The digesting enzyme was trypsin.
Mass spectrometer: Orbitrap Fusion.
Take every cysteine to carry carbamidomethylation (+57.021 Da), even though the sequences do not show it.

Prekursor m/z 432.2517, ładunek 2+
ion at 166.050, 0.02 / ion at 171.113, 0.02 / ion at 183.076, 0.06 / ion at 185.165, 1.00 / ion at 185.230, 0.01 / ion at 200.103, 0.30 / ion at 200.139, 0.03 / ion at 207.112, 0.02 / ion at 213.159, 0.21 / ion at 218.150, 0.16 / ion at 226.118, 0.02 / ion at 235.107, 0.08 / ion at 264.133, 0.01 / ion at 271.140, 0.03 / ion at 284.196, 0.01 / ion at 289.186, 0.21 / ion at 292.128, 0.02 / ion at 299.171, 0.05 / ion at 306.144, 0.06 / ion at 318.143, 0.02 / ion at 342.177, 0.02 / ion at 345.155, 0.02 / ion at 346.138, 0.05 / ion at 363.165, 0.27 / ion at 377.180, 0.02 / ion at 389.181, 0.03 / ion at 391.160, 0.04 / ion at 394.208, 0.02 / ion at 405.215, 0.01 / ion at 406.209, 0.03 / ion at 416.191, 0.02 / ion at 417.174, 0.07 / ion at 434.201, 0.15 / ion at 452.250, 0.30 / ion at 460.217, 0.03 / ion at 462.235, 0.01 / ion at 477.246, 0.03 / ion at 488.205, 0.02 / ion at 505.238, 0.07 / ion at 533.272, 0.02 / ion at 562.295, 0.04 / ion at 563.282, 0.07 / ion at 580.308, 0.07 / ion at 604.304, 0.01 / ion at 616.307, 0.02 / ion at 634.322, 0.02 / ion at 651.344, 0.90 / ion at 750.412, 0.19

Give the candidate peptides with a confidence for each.
LVAQYAAK
Assignment confidence: very strong, 99%

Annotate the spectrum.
[(185.165, "a2"), (651.344, "y6"), (452.250, "y4"), (200.103, "AQ internal"), (363.165, "AQY internal"), (213.159, "b2"), (289.186, "y3"), (750.412, "y7"), (218.150, "y2"), (434.201, "AQYA internal"), (235.107, "YA internal"), (580.308, "y5"), (563.282, "y5-NH3"), (306.144, "YAA internal"), (299.171, "VAQ internal"), (200.139, "y2-H2O"), (292.128, "QY internal"), (207.112, "YA-CO internal"), (171.113, "VA internal"), (634.322, "y6-NH3"), (264.133, "QY-CO internal"), (284.196, "b3"), (462.235, "VAQY internal")]

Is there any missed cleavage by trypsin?
No.

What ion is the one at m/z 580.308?
Peak m/z 580.308 -> y5: the last 5 residues (QYAAK), charge 1+.